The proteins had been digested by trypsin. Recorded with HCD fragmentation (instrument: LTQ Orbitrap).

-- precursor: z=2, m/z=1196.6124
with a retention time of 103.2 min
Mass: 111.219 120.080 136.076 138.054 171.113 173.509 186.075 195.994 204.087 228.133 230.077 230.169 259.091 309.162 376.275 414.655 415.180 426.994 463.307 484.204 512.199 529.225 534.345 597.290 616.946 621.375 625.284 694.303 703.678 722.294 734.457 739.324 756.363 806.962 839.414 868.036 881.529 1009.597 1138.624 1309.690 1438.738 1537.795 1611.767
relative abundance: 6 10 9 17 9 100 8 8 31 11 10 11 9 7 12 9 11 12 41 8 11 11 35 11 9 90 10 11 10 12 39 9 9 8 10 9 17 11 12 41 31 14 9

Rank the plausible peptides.
LGEDNINVVEGNEQFISASK[+229.1629]
Conf.: confident

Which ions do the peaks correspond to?
imm. F = 120.080, b2 = 171.113, int NI = 228.133, int DN = 230.077, whole tag = 230.169, y1 = 376.275, b4 = 415.180, y2 = 463.307, b5-NH3 = 512.199, b5 = 529.225, y3 = 534.345, y4 = 621.375, b6-NH3 = 625.284, y5 = 734.457, b7-NH3 = 739.324, b7 = 756.363, y6 = 881.529, y7 = 1009.597, y8 = 1138.624, y10 = 1309.690, y11 = 1438.738, y12 = 1537.795

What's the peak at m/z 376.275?
The signal at m/z 376.275 is annotated y1: the last residue (K), charge 1+.

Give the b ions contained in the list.
b2, b4, b5 and b7.